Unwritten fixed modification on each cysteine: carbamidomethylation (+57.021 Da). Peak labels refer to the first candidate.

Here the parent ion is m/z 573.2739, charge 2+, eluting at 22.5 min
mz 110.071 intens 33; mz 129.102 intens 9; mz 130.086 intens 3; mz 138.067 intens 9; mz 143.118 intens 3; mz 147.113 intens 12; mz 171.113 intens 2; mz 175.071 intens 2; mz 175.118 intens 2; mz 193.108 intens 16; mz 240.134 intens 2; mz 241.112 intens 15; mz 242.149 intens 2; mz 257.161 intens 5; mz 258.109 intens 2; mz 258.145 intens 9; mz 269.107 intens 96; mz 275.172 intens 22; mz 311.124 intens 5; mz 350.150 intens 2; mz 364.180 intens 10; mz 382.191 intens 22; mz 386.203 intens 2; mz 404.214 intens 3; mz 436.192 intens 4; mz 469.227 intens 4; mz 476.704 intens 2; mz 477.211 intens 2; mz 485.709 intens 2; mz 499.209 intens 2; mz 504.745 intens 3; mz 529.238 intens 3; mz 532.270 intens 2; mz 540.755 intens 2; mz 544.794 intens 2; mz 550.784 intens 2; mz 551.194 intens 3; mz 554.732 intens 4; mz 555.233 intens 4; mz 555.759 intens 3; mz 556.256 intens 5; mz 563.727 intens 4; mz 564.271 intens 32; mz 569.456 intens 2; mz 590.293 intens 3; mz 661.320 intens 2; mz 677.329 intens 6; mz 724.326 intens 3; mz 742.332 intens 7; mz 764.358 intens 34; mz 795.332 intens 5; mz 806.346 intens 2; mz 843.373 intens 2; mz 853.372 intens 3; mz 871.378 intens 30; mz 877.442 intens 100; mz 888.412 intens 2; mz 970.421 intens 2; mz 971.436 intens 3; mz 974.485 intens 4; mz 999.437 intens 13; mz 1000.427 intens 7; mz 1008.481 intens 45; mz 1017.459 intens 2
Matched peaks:
y1: 147.113
y2: 275.172
y3: 404.214
y4: 590.293
y5: 677.329
y6: 764.358
y7: 877.442
y8: 1008.481
y8^2: 504.745
b2: 269.107
b3: 382.191
b4: 469.227
b5: 556.256
b6: 742.332
b7: 871.378
b7^2: 436.192
b8: 999.437
y1-18: 129.102
y1-17: 130.086
y2-18: 257.161
y2-17: 258.145
y3-18: 386.203
b3-18: 364.180
b6-18: 724.326
b7-18: 853.372
a2: 241.112
a8: 971.436
prec-18^2: 564.271
int(SS): 175.071
int(EQ): 258.109
Imm-H: 110.071
Proposed peptide: HMISSWEQK 0.99
Elemental formula: C50H76N14O15S | Precursor mass error: -0.2 ppm | Matched intensity: 83% | Bond coverage: 8 of 8 | Neutral mass: 1144.533 Da

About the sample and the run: Sample details: run type: standard. Fragment ions were generated by HCD. The peptides are synthetic standards.